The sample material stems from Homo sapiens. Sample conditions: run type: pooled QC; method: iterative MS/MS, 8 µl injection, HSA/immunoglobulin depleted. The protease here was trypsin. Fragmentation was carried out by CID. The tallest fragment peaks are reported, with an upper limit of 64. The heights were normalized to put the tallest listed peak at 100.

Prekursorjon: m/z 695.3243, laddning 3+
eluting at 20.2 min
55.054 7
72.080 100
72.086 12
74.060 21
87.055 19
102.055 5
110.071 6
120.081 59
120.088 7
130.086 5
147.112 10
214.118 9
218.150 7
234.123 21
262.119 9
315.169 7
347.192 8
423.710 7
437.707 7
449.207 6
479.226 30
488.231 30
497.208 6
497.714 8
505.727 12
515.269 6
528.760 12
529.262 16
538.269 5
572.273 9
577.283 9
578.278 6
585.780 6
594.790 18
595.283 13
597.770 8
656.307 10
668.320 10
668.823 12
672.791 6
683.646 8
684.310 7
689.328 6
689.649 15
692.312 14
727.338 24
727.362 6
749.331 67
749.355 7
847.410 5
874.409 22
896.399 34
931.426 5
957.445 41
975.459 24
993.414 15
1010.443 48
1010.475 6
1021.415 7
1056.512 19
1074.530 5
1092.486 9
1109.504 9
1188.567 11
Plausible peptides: unknown
Neutral mass: 2082.951 Da